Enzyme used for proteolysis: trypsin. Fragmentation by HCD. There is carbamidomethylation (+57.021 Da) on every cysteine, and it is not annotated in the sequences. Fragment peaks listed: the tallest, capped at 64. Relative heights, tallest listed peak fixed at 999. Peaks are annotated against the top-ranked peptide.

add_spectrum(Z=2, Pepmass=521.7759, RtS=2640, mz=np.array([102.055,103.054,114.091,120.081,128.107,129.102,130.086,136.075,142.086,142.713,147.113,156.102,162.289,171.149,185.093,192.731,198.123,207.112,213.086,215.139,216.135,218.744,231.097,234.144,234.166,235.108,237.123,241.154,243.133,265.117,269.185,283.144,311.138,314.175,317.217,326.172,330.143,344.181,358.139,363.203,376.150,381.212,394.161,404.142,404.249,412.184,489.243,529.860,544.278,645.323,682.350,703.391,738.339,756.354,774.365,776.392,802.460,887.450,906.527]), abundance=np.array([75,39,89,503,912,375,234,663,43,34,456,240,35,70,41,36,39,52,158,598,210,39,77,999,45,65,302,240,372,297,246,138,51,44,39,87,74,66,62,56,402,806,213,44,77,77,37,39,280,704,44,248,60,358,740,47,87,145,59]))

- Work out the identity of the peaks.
  102.055 -> Imm-E, 120.081 -> Imm-F, 128.107 -> a1, 129.102 -> y1-H2O, 130.086 -> y1-NH3, 136.075 -> Imm-Y, 147.113 -> y1, 156.102 -> b1, 207.112 -> int. FS-CO, 213.086 -> int. ET-H2O, 215.139 -> int. IE-CO, 216.135 -> y2-H2O, 231.097 -> int. ET, 234.144 -> y2, 235.108 -> int. FS, 237.123 -> int. TY-CO, 243.133 -> int. IE, 265.117 -> int. TY, 269.185 -> b2, 283.144 -> int. YF-CO, 311.138 -> int. YF, 326.172 -> int. IET-H2O, 344.181 -> int. IET, 363.203 -> y3-H2O, 376.150 -> int. ETY-H2O, 381.212 -> y3, 394.161 -> int. ETY, 412.184 -> int. TYF, 544.278 -> y4, 645.323 -> y5, 756.354 -> y6-H2O, 774.365 -> y6, 887.450 -> y7

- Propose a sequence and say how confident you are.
  (ac)-LIETYFSK
Match probability: 99%

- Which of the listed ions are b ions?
  b1 and b2.

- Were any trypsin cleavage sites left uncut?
  Count: 0.

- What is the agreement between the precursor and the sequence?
  The theoretical value, m/z 521.7764, yields a relative error of -1.0 ppm.

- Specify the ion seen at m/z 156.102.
  At m/z 156.102: b1, corresponding to the first residue (L), charge 1+.